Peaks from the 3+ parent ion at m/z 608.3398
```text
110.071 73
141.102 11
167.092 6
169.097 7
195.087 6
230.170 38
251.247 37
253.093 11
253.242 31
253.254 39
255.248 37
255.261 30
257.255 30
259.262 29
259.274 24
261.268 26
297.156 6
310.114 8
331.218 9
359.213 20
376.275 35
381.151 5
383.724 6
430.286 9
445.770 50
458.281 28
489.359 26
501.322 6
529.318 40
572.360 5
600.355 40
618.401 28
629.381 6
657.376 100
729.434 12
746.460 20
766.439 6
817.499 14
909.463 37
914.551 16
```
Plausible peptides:
1) [+229.1629]-EVAAGHDPAQELK[+229.1629], 99%
Molecular formula: C74[13C]8H133N19[15N]2O25; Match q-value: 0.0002; Protein: Ig-like domain-containing protein (MGAL_10B015536, A0A8B6GLX4); Protein's organism: Mytilus galloprovincialis; Order not fixed by the main ion series: H6-D7
Assignments: y1 = 376.275, y2 = 489.359, y3 = 618.401, y4 = 746.460, y5 = 817.499, y6 = 914.551, b1 = 359.213, b2 = 458.281, b3 = 529.318, b4 = 600.355, b5 = 657.376, b7 = 909.463, y4-17 = 729.434, a1 = 331.218, a2 = 430.286, a3 = 501.322, a4 = 572.360, a5 = 629.381, internal PA-28 = 141.102, internal GH-28 = 167.092, internal PA = 169.097, internal GH = 195.087, internal HD = 253.093, internal PAQ = 297.156, internal GHD = 310.114, internal AGHD = 381.151, imm(H) = 110.071, intact tag = 230.170

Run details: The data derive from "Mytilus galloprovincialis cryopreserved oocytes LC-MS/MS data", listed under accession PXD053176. Sample from Mytilus galloprovincialis. Experimental condition: material: oocytes; multiplexed conditions: seawater control, DMSO 1.5 M, ethylene glycol 1.5 M, each cryoprotectant with flash freezing or monitored slow freezing; fraction: 3. Proteolysis was carried out with trypsin. Recorded on LTQ Orbitrap Elite.